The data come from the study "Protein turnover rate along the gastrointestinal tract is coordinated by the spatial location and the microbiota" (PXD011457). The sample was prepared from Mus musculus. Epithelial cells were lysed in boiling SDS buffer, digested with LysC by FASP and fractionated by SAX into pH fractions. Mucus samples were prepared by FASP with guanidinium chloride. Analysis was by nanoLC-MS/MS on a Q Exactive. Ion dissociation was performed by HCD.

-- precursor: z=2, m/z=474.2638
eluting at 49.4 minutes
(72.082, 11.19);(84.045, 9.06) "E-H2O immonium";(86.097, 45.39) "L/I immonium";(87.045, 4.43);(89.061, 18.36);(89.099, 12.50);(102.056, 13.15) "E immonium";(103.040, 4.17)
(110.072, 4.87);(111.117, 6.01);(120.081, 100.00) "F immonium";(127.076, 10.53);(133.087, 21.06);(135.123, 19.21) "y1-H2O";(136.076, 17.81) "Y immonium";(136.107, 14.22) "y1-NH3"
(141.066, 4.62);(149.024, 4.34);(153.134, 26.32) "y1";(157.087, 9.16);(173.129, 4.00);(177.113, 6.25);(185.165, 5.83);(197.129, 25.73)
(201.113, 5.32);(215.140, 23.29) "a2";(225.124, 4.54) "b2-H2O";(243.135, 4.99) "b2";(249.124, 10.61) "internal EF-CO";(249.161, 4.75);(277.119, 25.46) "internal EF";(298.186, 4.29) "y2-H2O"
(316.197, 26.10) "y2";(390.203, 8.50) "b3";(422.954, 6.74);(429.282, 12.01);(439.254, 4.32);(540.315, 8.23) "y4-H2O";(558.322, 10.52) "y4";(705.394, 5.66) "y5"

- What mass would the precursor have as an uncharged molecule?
  946.513 Da [(m/z − 1.00728) × 2].

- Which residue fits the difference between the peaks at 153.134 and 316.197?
  The step is 163.063; tyrosine (Y) has residue mass 163.063 and matches it.

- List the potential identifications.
  LEFIEYK[Label:13C(6)] (prob. 95%)